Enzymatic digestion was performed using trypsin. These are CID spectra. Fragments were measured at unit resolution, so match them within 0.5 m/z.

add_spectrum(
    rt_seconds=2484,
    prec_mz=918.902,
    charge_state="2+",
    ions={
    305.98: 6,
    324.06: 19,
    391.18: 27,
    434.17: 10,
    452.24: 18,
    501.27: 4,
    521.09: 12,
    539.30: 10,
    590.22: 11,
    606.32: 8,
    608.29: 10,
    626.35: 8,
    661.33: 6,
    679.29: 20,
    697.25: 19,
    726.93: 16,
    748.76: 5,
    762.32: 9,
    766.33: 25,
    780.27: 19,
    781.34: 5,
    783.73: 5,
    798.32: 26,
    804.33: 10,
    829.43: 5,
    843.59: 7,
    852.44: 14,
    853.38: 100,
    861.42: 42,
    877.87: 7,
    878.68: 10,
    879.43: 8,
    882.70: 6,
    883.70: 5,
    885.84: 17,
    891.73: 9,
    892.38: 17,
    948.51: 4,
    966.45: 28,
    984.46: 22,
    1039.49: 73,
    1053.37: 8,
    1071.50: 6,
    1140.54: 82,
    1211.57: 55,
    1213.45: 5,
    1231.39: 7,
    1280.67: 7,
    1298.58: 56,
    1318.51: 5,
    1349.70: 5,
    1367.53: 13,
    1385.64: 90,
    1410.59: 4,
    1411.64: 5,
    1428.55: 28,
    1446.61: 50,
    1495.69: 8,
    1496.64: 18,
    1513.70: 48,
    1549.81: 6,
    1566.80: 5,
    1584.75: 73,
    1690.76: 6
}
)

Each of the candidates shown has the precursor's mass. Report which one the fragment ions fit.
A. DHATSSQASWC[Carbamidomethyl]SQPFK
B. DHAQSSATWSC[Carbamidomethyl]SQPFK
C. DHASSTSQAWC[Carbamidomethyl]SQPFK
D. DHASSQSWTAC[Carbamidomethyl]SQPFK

B = DHAQSSATWSC[Carbamidomethyl]SQPFK. For the b and y ions, the match counts are 16 for A, 24 for B, 13 for C and 14 for D.

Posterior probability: 99%
Assigned peaks:
  391.18 y3
  606.32 y5
  766.33 y6
  853.38 y7
  1039.49 y8
  1140.54 y9
  1211.57 y10
  1298.58 y11
  1385.64 y12
  1513.70 y13
  1584.75 y14
  861.42 y15++
  324.06 b3
  452.24 b4
  539.30 b5
  626.35 b6
  697.25 b7
  798.32 b8
  984.46 b9
  1071.50 b10
  1231.39 b11
  1318.51 b12
  1446.61 b13
  1690.76 b15
  501.27 y4-H2O
  1280.67 y11-H2O
  1367.53 y12-H2O
  1495.69 y13-H2O
  1496.64 y13-NH3
  1566.80 y14-H2O
  852.44 y15-H2O++
  434.17 b4-H2O
  521.09 b5-H2O
  608.29 b6-H2O
  679.29 b7-H2O
  780.27 b8-H2O
  966.45 b9-H2O
  1053.37 b10-H2O
  1213.45 b11-H2O
  1428.55 b13-H2O